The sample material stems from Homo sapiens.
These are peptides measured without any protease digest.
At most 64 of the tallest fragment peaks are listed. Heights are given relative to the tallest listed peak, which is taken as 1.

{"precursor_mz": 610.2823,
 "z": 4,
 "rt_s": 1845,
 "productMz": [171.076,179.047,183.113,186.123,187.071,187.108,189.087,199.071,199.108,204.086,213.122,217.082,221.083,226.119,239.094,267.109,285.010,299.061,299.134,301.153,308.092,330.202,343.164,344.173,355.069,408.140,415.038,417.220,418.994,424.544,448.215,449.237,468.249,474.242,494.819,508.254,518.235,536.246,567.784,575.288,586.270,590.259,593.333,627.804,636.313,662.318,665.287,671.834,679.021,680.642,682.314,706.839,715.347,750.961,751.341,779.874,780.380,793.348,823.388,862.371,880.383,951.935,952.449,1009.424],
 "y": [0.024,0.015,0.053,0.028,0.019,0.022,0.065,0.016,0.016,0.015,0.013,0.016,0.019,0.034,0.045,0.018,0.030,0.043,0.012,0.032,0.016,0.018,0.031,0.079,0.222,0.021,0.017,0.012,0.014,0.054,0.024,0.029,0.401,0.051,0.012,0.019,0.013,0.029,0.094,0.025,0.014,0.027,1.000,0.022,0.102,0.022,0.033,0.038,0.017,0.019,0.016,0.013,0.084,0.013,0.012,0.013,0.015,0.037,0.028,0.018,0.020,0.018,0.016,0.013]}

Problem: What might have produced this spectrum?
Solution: [Gln->pyro-Glu]-QVSTHEQSESAHGRTGTSTGGRQG (firm)

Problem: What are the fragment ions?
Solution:
417.220	y4
474.242	y5
575.288	y6
662.318	y7
567.784	y12++
636.313	y13++
424.544	y13+++
671.834	y14++
715.347	y15++
779.874	y16++
823.388	y17++
951.935	y19++
680.642	y20+++
536.246	b5
665.287	b6
793.348	b7
880.383	b8
1009.424	b9
187.071	y2-NH3
627.804	y13-NH3++
706.839	y15-NH3++
518.235	b5-H2O
862.371	b8-H2O
183.113	a2
508.254	a5
780.380	y16++ isotope

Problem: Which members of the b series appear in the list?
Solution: b5, b6, b7, b8 and b9.

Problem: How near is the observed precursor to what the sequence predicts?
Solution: The computed m/z is 610.2814; the error is therefore +1.4 ppm.

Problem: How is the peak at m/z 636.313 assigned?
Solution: m/z 636.313 is labelled y13++, which refers to the last 13 residues (HGRTGTSTGGRQG), charge 2+.